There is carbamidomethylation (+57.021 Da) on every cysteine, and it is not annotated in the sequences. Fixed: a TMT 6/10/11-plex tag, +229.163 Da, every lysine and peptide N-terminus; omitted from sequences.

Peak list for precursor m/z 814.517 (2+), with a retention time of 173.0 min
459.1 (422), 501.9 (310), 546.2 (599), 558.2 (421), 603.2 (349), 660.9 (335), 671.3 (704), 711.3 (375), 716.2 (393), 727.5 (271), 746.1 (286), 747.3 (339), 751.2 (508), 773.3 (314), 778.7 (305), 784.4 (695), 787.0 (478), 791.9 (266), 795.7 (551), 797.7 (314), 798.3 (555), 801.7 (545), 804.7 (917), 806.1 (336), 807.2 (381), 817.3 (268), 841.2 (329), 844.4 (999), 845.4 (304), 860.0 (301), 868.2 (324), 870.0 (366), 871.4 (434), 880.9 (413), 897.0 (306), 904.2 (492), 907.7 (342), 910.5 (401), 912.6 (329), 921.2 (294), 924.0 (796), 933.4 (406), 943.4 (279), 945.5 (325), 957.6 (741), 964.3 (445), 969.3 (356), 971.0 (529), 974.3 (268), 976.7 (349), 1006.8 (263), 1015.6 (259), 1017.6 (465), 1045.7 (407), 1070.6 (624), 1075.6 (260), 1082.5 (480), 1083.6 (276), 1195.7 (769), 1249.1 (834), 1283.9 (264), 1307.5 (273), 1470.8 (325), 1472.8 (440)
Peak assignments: y3 +LGK at 546.2, y5 +NL at 773.3, y6 +A at 844.4, y7 +L at 957.6, y8 +L at 1070.6, y10 +NV at 1283.9, b2 +DN at 459.1, b3 +V at 558.2, b4 +L at 671.3, b5 +L at 784.4, b8 +ANL at 1082.5, b9 +L at 1195.7, y6 isotope at 845.4, b8 isotope at 1083.6
Best match: DNVLLANLLGK - 90%
Intensity explained: 28%
Protein: Hemicentin-1 (HMCN1, Q96RW7)
Protein's organism: Homo sapiens
Residues the ladder does not order: N7-L8, G10-K11

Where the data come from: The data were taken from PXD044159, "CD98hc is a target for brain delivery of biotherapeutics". Sample source (organism): Homo sapiens. The digest was prepared with trypsin. MS instrument: Orbitrap Fusion | fragmentation: CID. Fragment tolerance: 0.5 m/z.